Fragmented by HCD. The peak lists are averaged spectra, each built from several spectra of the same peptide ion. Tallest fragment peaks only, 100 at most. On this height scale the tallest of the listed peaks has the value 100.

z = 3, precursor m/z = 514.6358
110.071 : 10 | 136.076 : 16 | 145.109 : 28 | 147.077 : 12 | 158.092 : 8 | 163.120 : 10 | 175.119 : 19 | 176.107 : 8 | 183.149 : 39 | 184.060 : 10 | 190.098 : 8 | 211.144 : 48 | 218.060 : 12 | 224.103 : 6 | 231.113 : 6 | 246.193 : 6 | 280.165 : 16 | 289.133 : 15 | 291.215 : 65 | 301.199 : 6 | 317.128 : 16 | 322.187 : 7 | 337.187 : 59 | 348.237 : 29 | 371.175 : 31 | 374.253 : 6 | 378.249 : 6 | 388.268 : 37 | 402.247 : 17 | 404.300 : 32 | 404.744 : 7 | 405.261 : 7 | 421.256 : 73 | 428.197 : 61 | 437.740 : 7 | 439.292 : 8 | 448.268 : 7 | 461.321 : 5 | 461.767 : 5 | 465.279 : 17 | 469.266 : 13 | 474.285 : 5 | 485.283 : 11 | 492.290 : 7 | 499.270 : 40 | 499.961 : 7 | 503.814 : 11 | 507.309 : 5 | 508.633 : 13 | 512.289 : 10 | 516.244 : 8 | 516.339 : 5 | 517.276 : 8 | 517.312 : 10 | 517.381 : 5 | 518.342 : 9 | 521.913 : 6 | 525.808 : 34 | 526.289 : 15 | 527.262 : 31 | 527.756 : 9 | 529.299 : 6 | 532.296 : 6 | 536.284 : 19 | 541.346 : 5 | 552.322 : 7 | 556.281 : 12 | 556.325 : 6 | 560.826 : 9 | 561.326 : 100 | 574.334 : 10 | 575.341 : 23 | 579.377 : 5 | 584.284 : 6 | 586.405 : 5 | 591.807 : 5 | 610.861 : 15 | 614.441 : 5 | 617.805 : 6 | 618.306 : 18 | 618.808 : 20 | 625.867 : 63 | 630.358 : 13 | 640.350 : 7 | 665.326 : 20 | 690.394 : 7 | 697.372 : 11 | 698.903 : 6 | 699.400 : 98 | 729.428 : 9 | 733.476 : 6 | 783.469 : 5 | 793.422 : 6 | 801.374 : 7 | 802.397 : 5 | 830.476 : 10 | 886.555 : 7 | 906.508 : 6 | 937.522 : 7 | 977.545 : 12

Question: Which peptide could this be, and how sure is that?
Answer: {"[iTRAQ4plex]-FTVLK[iTRAQ4plex]EDVFR": 0.99}

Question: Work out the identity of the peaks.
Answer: intact tag = 145.11 | y1-17 = 158.09 | y1 = 175.12 | y2 = 322.19 | y3 = 421.26 | b5^2 = 439.29 | y6^2 = 469.27 | b3-18 = 474.29 | b3 = 492.29 | int. K[iTRAQ4plex]ED-18 = 499.27 | b6^2 = 503.81 | precursor-18^3 = 508.63 | int. K[iTRAQ4plex]ED = 517.28 | y7^2 = 525.81 | y4 = 536.28 | b7-18^2 = 552.32 | b7^2 = 561.33 | y8^2 = 575.34 | int. TVLK[iTRAQ4plex] = 586.41 | b8^2 = 610.86 | y9^2 = 625.87 | int. LK[iTRAQ4plex]ED = 630.36 | y5 = 665.33 | y6 = 937.52

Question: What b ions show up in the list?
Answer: b3, b5, b6, b7 and b8.

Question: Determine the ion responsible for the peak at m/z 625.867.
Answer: m/z 625.867 is assigned as y9^2, that is, the last 9 residues (TVLKEDVFR), charge 2+.

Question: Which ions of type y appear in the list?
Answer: y1, y2, y3, y4, y5, y6, y7, y8 and y9.